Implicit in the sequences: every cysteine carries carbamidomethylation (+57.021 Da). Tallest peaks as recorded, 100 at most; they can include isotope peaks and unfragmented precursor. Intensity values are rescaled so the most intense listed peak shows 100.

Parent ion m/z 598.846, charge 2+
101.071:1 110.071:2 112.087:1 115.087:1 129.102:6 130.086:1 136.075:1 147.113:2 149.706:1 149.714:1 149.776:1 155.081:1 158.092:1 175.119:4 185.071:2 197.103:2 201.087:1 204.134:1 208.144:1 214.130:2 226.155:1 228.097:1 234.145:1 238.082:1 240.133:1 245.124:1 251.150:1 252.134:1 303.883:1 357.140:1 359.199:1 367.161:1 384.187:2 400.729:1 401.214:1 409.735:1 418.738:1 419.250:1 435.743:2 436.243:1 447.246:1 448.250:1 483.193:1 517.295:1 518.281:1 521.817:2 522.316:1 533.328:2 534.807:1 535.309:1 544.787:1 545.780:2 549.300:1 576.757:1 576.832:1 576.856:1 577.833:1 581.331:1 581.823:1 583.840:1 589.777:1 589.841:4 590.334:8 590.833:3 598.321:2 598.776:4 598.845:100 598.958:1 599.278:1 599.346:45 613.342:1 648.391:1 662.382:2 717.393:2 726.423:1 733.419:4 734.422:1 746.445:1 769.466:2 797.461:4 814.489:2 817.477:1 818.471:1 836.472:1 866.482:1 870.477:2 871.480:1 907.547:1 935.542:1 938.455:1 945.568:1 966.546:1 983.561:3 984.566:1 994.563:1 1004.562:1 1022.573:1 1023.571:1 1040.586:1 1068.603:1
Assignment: GRLHALTSVSR 99%
Modified residues: none | Formula: C50H89N19O15 | Calculated monoisotopic mass: 1195.6786 Da | Bond coverage: 9 of 10 | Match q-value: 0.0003 | Protein match: Xin actin-binding repeat-containing protein 1 (XIRP1, Q702N8) | Organism: Homo sapiens | Observed mass: 1195.677 Da
Peak annotations: 175.119 -> y1+ | 448.250 -> y4+ | 549.300 -> y5+ | 662.382 -> y6+ | 733.419 -> y7+ | 870.477 -> y8+ | 435.743 -> y8++ | 983.561 -> y9+ | 214.130 -> b2+ | 535.309 -> b5+ | 648.391 -> b6+ | 836.472 -> b8+ | 418.738 -> b8++ | 935.542 -> b9+ | 1022.573 -> b10+ | 158.092 -> y1-NH3+ | 245.124 -> y2-NH3+ | 197.103 -> b2-NH3+ | 447.246 -> b4-NH3+ | 517.295 -> b5-H2O+ | 518.281 -> b5-NH3+ | 409.735 -> b8-H2O++ | 1004.562 -> b10-H2O+ | 907.547 -> a9+ | 589.841 -> prec-H2O++ | 590.334 -> prec-NH3++ | 598.845 -> prec++ | 251.150 -> LH internal | 110.071 -> imm(H) | 112.087 -> imm(R-NH3) | 436.243 -> y8++ M+1 | 590.833 -> prec-NH3++ M+1 | 599.346 -> prec++ M+1 | 734.422 -> y7+ M+1 | 871.480 -> y8+ M+1 | 984.566 -> y9+ M+1 | 1023.571 -> b10+ M+1

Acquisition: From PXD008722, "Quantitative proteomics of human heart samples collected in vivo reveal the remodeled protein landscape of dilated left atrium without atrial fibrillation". Organism of origin: Homo sapiens. The sample: material: right atrium biopsy; clinical group: mitral valve regurgitation; fraction: 10. For digestion, trypsin was used. MS2 spectra: HCD, acquired on Q Exactive.